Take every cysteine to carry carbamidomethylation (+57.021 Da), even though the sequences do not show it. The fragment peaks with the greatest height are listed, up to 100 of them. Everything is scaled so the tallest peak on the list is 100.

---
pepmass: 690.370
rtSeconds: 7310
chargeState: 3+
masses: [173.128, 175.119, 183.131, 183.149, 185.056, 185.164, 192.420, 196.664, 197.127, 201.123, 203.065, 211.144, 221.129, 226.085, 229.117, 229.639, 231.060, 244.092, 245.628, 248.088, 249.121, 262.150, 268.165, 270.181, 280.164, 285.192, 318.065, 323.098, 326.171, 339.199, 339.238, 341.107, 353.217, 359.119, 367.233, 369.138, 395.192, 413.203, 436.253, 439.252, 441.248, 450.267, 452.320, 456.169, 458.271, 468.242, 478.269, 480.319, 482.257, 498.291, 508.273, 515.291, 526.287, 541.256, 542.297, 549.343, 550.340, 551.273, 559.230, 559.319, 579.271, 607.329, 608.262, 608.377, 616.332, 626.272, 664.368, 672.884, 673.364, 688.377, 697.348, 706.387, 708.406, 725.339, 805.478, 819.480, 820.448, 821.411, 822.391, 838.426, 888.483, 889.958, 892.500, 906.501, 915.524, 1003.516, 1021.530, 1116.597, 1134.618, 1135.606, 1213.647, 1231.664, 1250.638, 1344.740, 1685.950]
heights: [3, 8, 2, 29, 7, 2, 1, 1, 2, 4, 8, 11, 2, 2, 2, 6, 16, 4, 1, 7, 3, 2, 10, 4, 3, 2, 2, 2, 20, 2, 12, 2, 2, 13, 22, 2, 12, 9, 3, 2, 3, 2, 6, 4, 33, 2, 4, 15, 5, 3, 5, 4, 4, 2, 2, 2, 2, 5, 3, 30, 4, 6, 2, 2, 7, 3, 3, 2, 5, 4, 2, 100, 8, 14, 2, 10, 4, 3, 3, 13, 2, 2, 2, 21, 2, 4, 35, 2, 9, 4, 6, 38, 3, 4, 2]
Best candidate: DDQPIGVIPIDSIFTPVSR
Confidence in the match: 99%
Chemical formula: C93H149N23O30
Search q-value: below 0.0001
From protein: DNA-directed RNA polymerase subunit alpha (rpoA, A0ABM5M3N7)
Position in protein: 157-175
Protein's organism: Bacillus atrophaeus
Neutral mass: 2068.088 Da
Labelled peaks: 175.119: y1 +R; 262.150: y2 +S; 458.271: y4 +PV; 229.639: y4 2+; 559.319: y5 +T; 280.164: y5 2+; 706.387: y6 +F; 819.480: y7 +I; 906.501: y8 +S; 1021.530: y9 +D; 1134.618: y10 +I; 1231.664: y11 +P; 616.332: y11 2+; 1344.740: y12 +I; 672.884: y12 2+; 231.060: b2 +DD; 359.119: b3 +Q; 456.169: b4 +P; 626.272: b6 +IG; 725.339: b7 +V; 838.426: b8 +I; 1250.638: b12; 441.248: y4-NH3; 221.129: y4-NH3 2+; 542.297: y5-NH3; 688.377: y6-H2O; 888.483: y8-H2O; 1003.516: y9-H2O; 1116.597: y10-H2O; 1213.647: y11-H2O; 607.329: y11-H2O 2+; 664.368: y12-NH3 2+; 341.107: b3-H2O; 608.262: b6-H2O; 821.411: b8-NH3; 203.065: a2; 697.348: a7; 173.128: int. SI-CO; 183.149: int. PI-CO; 197.127: int. PV; 201.123: int. SI; 211.144: int. PI; 229.117: int. ID; 244.092: int. DQ; 249.121: int. FT; 268.165: int. PIG; 270.181: int. IGV; 326.171: int. PID; 339.199: int. QPI; 367.233: int. PIGV; 413.203: int. PIDS; 439.252: int. IPID; 480.319: int. PIGVI; 526.287: int. PIDSI

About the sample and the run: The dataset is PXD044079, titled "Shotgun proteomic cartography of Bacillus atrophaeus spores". organism=Bacillus atrophaeus ATCC 9372. The sample: strain: ATCC 9372; material: spores; extract: SDS-PAGE single band, trypsin digest. The digest was prepared with trypsin. Analysis was carried out on Q Exactive HF.